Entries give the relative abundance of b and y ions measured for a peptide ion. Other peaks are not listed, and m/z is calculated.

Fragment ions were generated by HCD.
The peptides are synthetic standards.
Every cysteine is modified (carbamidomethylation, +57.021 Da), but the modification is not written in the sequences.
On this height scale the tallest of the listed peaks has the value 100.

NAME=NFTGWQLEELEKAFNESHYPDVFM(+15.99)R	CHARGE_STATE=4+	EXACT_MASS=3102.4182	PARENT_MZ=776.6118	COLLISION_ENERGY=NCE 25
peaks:
- 175.119[12.0] = y1
- 262.119[67.8] = b2
- 363.166[16.8] = b3
- 469.223[3.3] = y3
- 568.291[5.1] = y4
- 584.266[3.5] = y9++
- 738.362[7.8] = b12++
- 779.343[5.7] = y12++
- 780.371[28.8] = y6
- 790.707[16.4] = y19+++
- 814.862[6.7] = y13++
- 833.393[18.0] = y20+++
- 895.420[19.5] = y21+++
- 914.427[59.6] = y22+++
- 943.431[16.9] = y15++
- 943.434[16.9] = y7
- 948.110[100.0] = y23+++
- 1185.557[6.4] = y19++

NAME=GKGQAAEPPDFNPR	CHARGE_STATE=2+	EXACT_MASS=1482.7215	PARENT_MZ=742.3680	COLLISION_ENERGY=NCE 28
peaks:
- 175.119[0.8] = y1
- 186.124[8.0] = b2
- 243.145[1.2] = b3
- 272.172[4.5] = y2
- 371.204[5.4] = b4
- 386.215[2.0] = y3
- 421.711[3.6] = y7++
- 442.241[6.3] = b5
- 513.278[9.2] = b6
- 533.283[16.7] = y4
- 621.299[0.5] = y11++
- 642.321[36.8] = b7
- 648.310[1.6] = y5
- 649.810[0.5] = y12++
- 713.857[3.4] = y13++
- 739.373[1.5] = b8
- 745.363[5.5] = y6
- 842.416[100.0] = y7
- 951.453[5.5] = b10
- 971.458[18.1] = y8
- 1042.495[21.8] = y9
- 1098.521[0.8] = b11
- 1113.532[17.4] = y10
- 1212.564[2.0] = b12
- 1241.591[2.2] = y11
- 1298.612[11.8] = y12

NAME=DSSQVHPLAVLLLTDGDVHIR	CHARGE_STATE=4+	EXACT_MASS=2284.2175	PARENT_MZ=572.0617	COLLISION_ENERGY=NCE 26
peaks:
- 175.119[6.3] = y1
- 203.066[28.5] = b2
- 262.669[5.7] = y4++
- 288.203[5.8] = y2
- 342.517[3.4] = y9+++
- 348.693[16.8] = y6++
- 380.212[2.4] = y10+++
- 406.206[15.1] = y7++
- 417.907[8.3] = y11+++
- 418.157[2.2] = b4
- 425.262[8.8] = y3
- 450.930[2.2] = y12+++
- 456.730[69.1] = y8++
- 468.233[6.6] = b9++
- 513.272[79.6] = y9++
- 517.767[10.4] = b10++
- 524.330[6.2] = y4
- 544.654[10.0] = y15+++
- 569.814[60.6] = y10++
- 574.309[14.4] = b11++
- 590.340[13.4] = y16+++
- 623.363[14.2] = y17+++
- 626.356[25.6] = y11++
- 630.851[9.7] = b12++
- 639.357[5.1] = y5
- 666.049[10.4] = y18+++
- 675.891[6.0] = y12++
- 695.060[100.0] = y19+++
- 696.379[19.5] = y6
- 711.409[3.3] = y13++
- 724.071[7.6] = y20+++
- 811.406[24.4] = y7
- 816.478[12.7] = y15++
- 912.453[32.3] = y8
- 935.458[9.3] = b9
- 1025.537[10.1] = y9
- 1034.526[16.5] = b10
- 1147.611[10.3] = b11

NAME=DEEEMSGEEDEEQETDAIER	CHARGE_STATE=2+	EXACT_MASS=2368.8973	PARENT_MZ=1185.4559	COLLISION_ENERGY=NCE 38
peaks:
- 175.119[49.2] = y1
- 245.077[99.8] = b2
- 304.162[32.8] = y2
- 374.119[67.3] = b3
- 417.246[13.7] = y3
- 488.283[100.0] = y4
- 503.162[36.0] = b4
- 603.310[18.5] = y5
- 704.357[46.9] = y6
- 833.400[31.3] = y7
- 961.458[38.3] = y8
- 1090.501[39.8] = y9
- 1219.544[13.9] = y10
- 1334.571[20.1] = y11

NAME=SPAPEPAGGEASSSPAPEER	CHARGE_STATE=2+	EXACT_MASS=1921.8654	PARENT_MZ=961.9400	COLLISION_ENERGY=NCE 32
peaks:
- 175.119[8.0] = y1
- 185.092[26.4] = b2
- 256.129[26.6] = b3
- 304.162[10.7] = y2
- 353.182[6.7] = b4
- 482.225[24.4] = b5
- 530.257[20.2] = y4
- 601.294[3.0] = y5
- 650.314[5.1] = b7
- 698.347[27.6] = y6
- 707.336[2.1] = b8
- 721.331[100.0] = y15++
- 785.379[11.6] = y7
- 785.853[3.3] = y16++
- 834.379[51.5] = y17++
- 869.898[11.9] = y18++
- 872.411[10.3] = y8
- 918.424[8.1] = y19++
- 959.443[19.6] = y9
- 964.437[1.7] = b11
- 1030.480[19.7] = y10
- 1138.501[3.5] = b13
- 1159.523[7.0] = y11
- 1216.544[11.5] = y12
- 1273.566[33.2] = y13
- 1344.603[10.7] = y14
- 1441.655[82.1] = y15
- 1570.698[7.8] = y16
- 1667.751[17.8] = y17
- 1738.788[6.5] = y18

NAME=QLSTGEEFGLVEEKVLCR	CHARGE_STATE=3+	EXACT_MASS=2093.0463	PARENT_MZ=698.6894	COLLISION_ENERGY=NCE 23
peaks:
- 175.119[1.1] = y1
- 242.150[19.8] = b2
- 329.182[4.0] = b3
- 338.202[1.2] = y5++
- 402.723[1.4] = y6++
- 448.234[2.3] = y3
- 467.245[4.7] = y7++
- 516.779[6.0] = y8++
- 547.302[1.8] = y4
- 573.321[1.8] = y9++
- 601.832[17.8] = y10++
- 675.366[28.5] = y11++
- 739.887[39.0] = y12++
- 804.409[24.6] = y13++
- 823.917[5.7] = b15++
- 832.919[91.6] = y14++
- 883.443[27.6] = y15++
- 926.959[100.0] = y16++
- 933.482[12.4] = y7
- 949.426[1.3] = b9
- 983.501[6.2] = y17++
- 1032.551[1.6] = y8

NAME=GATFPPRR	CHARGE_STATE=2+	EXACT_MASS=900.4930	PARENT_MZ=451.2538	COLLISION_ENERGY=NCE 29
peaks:
- 129.066[9.7] = b2
- 175.119[100.0] = y1
- 230.114[45.2] = b3
- 263.166[42.9] = y4++
- 336.701[31.4] = y5++
- 387.224[22.5] = y6++
- 428.273[6.7] = y3
- 525.326[75.1] = y4
- 672.394[6.4] = y5
- 727.389[24.3] = b7
- 773.442[9.0] = y6

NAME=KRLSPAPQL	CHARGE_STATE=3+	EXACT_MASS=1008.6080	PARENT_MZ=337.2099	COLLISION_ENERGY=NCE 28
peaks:
- 132.102[35.4] = y1
- 243.163[1.7] = b4++
- 260.160[0.5] = y2
- 285.203[1.7] = b2
- 291.690[18.2] = b5++
- 327.208[100.0] = b6++
- 375.735[39.7] = b7++
- 398.287[0.6] = b3
- 439.764[3.4] = b8++
- 485.319[8.5] = b4
- 582.372[10.3] = b5
- 653.409[82.4] = b6

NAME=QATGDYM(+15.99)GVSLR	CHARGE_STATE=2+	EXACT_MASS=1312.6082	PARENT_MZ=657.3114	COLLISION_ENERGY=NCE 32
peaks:
- 175.119[27.6] = y1
- 200.103[31.3] = b2
- 288.203[10.4] = y2
- 301.151[7.8] = b3
- 339.684[2.1] = y6++
- 358.172[1.8] = b4
- 375.235[71.7] = y3
- 421.215[9.6] = y7++
- 473.199[1.6] = b5
- 474.303[9.4] = y4
- 507.240[0.8] = y9++
- 531.325[100.0] = y5
- 557.763[6.9] = y10++
- 678.360[42.2] = y6
- 841.424[44.7] = y7
- 956.451[15.1] = y8
- 1013.472[33.6] = y9
- 1114.520[44.3] = y10
- 1185.557[7.8] = y11